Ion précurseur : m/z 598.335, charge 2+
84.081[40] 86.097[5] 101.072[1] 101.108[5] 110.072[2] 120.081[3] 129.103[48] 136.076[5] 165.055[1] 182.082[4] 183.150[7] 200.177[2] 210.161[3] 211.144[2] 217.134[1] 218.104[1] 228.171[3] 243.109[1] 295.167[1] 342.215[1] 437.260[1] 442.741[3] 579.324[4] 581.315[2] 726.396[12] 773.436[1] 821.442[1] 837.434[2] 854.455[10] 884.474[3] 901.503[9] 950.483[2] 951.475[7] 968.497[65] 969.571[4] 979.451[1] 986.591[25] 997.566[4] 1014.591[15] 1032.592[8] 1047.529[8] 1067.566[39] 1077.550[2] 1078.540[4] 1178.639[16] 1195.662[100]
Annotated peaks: 1195.662 [p], 968.497 [y(7)], 84.081 [Imm-K-NH3], 1067.566 [y(8)], 986.591 [a(8)], 1014.591 [b(8)], 726.396 [y(5)], 854.455 [y(6)], 901.503 [b(7)], 951.475 [y(7)-NH3], 86.097 [Imm-L/I], 101.108 [a(1)], 136.076 [Imm-Y], 182.082 [y(1)], 579.324 [y(4)], 997.566 [b(8)-NH3], 884.474 [b(7)-NH3], 210.161 [b(2)-H2O], 228.171 [b(2)], 442.741 [b(7)-NH3(2+)], 120.081 [Imm-F], 211.144 [b(2)-NH3], 837.434 [y(6)-NH3], 200.177 [a(2)], 101.072 [Imm-Q], 243.109 [NQ internal], 295.167 [y(2)], 342.215 [b(3)]
Likeliest peptide: KVNQFRQLY
ID confidence: high
Share of listed intensity explained: 77%; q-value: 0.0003; Species: Homo sapiens; Measured neutral mass: 1194.655 Da; Order not fixed by the main ion series: R6-Q7

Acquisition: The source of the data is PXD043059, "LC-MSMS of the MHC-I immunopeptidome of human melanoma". This one is from Homo sapiens. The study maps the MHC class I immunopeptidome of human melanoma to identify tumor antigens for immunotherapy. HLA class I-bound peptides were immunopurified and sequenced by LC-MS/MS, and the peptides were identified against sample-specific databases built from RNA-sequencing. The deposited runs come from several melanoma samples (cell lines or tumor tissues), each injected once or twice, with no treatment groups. Sample details: extract: MHC class I immunoprecipitated peptides. Enzyme field: none; sample not digested. Acquisition was done on orbitrap.